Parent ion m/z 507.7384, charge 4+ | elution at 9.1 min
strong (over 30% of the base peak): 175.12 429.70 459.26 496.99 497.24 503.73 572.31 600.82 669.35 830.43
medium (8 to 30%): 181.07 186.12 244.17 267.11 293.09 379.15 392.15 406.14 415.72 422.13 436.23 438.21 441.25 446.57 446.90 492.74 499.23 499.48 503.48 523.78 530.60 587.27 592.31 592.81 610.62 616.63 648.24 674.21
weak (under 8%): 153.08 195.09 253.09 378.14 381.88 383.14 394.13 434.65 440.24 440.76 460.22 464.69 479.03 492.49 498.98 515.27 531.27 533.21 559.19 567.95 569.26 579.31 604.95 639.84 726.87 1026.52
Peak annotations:
- y1, 175.12
- y3, 440.24
- y7 2+, 459.26
- y8 2+, 523.78
- y9 2+, 572.31
- y9 3+, 381.88
- y10 2+, 600.82
- y11 2+, 669.35
- y11 3+, 446.57
- y12 2+, 726.87
- y13 3+, 530.60
- y15 3+, 616.63
- b1, 181.07
- y4-NH3, 579.31
- y8-NH3 2+, 515.27
- y10-NH3 2+, 592.31
- a1, 153.08
- prec-NH3 4+, 503.48
- y11 3+ iso1, 446.90
- prec-NH3 4+ iso1, 503.73
- y10-NH3 2+ iso1, 592.81
Peptide matches:
  (carb)-HEEHDHGPEALHRQHR | high
Calculated mass: 2026.9219 Da
Intensity explained: 42%
Cleavages seen: 10 of 15
Protein: Zinc transporter ZIP10 (SLC39A10, Q9ULF5)
Protein's organism: Homo sapiens
Measured neutral mass: 2026.924 Da
Order not fixed by the main ion series: A10-R13, Q14-H15

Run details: Species: Homo sapiens. Sample conditions: strain: U2OS; treatment: hydroxyurea; time: 24 h; extract: His10-SUMO-2 conjugate purification (denaturing). The data were collected using HCD fragmentation.